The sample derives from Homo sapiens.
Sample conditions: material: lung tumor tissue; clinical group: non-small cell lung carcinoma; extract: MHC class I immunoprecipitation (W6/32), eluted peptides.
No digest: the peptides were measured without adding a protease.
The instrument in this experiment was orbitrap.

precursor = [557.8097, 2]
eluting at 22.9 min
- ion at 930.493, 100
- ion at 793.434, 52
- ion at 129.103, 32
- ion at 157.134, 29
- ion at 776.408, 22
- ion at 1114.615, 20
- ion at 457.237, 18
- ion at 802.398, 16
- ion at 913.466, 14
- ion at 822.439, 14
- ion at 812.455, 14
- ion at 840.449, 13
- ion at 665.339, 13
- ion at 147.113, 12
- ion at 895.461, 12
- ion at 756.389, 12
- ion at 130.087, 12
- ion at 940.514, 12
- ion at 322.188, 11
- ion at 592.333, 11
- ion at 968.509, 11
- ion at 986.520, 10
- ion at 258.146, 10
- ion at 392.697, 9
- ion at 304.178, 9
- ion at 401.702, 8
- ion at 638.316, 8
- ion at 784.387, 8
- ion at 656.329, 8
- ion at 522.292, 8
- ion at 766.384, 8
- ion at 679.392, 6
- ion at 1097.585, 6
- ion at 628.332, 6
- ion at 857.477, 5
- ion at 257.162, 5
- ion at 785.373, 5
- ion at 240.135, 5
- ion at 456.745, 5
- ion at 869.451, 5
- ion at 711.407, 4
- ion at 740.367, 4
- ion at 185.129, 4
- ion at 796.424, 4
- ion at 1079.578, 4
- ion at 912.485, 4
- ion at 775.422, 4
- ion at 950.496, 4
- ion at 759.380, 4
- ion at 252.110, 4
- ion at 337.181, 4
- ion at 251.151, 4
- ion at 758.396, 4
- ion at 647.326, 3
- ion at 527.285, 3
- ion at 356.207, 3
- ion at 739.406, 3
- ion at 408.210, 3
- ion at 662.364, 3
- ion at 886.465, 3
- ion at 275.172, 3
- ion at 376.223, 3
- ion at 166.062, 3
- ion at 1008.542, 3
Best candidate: ALHNRFTQK - 99%
Mods: none
Formula: C49H79N17O13
Precursor mass error: +0.5 ppm
Intensity explained: 72%
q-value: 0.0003
Taxon: Homo sapiens
Residues whose order the peaks leave open: none
Assignments:
147.113  y1
275.172  y2
376.223  y3
679.392  y5
793.434  y6
930.493  y7
522.292  y8^2+
185.129  b2
322.188  b3
592.333  b5
739.406  b6
840.449  b7
968.509  b8
129.103  y1-H2O
130.087  y1-NH3
257.162  y2-H2O
258.146  y2-NH3
662.364  y5-NH3
775.422  y6-H2O
776.408  y6-NH3
912.485  y7-H2O
913.466  y7-NH3
456.745  y7-H2O^2+
457.237  y7-NH3^2+
304.178  b3-H2O
822.439  b7-H2O
950.496  b8-H2O
157.134  a2
711.407  a6
812.455  a7
940.514  a8
1114.615  precursor
251.151  internal-LH
252.110  internal-HN
408.210  internal-HNR